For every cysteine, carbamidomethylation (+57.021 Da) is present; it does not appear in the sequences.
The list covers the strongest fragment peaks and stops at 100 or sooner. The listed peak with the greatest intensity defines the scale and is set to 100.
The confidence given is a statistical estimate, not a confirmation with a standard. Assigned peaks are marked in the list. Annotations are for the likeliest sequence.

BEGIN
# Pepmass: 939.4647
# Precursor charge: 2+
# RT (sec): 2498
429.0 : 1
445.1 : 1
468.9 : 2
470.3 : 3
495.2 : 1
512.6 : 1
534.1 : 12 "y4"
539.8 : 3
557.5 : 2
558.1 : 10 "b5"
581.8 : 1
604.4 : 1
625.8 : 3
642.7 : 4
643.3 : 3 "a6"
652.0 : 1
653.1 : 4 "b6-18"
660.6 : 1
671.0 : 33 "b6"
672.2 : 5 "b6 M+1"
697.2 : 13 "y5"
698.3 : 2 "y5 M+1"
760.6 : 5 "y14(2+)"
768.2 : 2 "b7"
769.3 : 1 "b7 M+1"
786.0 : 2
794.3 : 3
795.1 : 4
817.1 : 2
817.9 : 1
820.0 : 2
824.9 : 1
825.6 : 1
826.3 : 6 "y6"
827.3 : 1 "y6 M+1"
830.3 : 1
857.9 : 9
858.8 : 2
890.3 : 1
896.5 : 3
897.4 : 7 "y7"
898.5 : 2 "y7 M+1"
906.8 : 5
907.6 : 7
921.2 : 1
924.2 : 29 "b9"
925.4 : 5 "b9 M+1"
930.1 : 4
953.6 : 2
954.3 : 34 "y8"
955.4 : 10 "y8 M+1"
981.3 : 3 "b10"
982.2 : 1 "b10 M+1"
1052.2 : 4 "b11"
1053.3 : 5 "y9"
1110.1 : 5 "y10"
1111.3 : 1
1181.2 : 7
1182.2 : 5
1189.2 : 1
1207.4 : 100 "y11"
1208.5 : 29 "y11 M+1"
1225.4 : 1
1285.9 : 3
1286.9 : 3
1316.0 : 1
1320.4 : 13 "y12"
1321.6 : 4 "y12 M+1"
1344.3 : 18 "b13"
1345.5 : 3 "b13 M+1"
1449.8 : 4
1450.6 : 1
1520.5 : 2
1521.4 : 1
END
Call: MLIAELPGVGAEYPM(ox)S(fo)R
Reliability: 0.85
Other contenders: anything else, 0.15
Monoisotopic mass: 1876.9063 Da; Explained intensity: 77%; Bond coverage: 10 of 16; Protein match: Aldehyde-alcohol dehydrogenase (C8U37_1337, A0A2T5I843); Residues: 332-348; Species: Trichococcus patagoniensis; Neutral mass: 1876.915 Da

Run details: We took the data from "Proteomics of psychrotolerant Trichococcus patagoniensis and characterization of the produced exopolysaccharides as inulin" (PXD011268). Taxon: Trichococcus patagoniensis. Proteins were cut into peptides with trypsin. Recorded with CID fragmentation (instrument: LTQ Orbitrap). Expect fragment mass errors of up to 0.5 m/z.